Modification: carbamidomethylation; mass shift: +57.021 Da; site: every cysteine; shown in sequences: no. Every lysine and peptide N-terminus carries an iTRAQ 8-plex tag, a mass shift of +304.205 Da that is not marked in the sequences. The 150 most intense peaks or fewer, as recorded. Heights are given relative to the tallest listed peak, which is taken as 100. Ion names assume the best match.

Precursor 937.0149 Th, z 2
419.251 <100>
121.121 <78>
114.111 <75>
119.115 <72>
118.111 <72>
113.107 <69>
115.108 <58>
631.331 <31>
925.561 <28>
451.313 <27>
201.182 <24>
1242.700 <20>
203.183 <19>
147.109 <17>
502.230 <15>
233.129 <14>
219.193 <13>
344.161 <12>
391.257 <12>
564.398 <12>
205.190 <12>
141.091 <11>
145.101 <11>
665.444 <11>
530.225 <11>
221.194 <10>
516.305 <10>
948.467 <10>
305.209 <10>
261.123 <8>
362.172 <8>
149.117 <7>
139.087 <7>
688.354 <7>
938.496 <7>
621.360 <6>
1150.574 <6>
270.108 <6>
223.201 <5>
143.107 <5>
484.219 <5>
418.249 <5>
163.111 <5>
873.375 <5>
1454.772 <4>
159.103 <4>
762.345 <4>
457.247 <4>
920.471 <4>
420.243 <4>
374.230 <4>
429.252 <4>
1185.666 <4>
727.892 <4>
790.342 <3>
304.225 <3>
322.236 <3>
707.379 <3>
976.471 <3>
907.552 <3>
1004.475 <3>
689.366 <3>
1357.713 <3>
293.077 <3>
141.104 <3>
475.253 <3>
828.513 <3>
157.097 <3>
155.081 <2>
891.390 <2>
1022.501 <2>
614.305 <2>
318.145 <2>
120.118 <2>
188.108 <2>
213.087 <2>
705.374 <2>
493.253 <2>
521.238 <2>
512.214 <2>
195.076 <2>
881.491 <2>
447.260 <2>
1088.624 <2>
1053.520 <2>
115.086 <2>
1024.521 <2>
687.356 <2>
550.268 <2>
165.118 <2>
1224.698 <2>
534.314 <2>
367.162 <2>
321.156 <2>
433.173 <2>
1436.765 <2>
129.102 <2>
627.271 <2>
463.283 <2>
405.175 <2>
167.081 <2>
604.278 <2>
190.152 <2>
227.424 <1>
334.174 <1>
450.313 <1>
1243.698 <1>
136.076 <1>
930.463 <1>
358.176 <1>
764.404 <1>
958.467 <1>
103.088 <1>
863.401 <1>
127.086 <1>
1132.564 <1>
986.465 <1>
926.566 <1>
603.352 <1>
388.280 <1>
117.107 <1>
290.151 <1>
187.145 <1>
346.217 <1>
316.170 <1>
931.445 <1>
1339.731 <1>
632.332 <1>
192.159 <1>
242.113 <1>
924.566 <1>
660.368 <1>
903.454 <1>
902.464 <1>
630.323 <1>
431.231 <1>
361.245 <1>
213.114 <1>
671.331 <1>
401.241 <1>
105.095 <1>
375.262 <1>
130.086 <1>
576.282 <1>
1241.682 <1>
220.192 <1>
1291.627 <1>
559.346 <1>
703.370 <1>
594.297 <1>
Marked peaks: reporter (113.107), reporter (114.111), reporter (115.108), reporter (117.107), reporter (118.111), reporter (119.115), reporter (120.118), reporter (121.121), int(GP-CO) (127.086), imm Y (136.076), int(GP) (155.081), int(PN(deam)) (213.087), int(PY-CO) (233.129), int(PY) (261.123), int(PN(deam)G) (270.108), tag ion (305.209), int(GPY) (318.145), int(PYT-H2O) (344.161), int(PYP) (358.176), int(PYT) (362.172), int(PN(deam)GP) (367.162), a1 (391.257), b1 (419.251), y1 (451.313), y5++ (463.283), int(PYTL) (475.253), b2 (516.305), int(PYPY) (521.238), int(PN(deam)GPY) (530.225), y2 (564.398), b3-NH3 (614.305), int(PN(deam)GPYP) (627.271), b3 (631.331), b3 13C (632.332), y3 (665.444), b4-NH3 (671.331), b4 (688.354), y10++ (727.892), y4 (828.513), y5-H2O (907.552), a6 (920.471), y5 (925.561), y5 13C (926.566), b6-H2O (930.463), b6-NH3 (931.445), b6 (948.467), y6 (1088.624), y7 (1185.666), y8-H2O (1224.698), y8 (1242.700), y8 13C (1243.698), b9-H2O (1291.627), y9 (1357.713), y10-H2O (1436.765), y10 (1454.772)
Shortlist: {"NPN(deam)GPYPYTLK": "confident"}
Modified residues: deamidation on N3; Formula: C73[13C]14H133N19[15N]2O24; Monoisotopic mass: 1872.0243 Da; Mass error: -4.8 ppm; Residues the ladder does not order: none

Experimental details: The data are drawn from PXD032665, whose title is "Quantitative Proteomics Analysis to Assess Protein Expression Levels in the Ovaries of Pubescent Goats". The origin of the sample is Capra hircus. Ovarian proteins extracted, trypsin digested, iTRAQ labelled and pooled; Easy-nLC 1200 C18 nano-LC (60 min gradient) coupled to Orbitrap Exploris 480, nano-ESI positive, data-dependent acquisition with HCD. Sample conditions: strain: Anhui white goat; material: ovary; itraq mix: prepubertal and pubertal ovaries. Proteolytic enzyme: trypsin.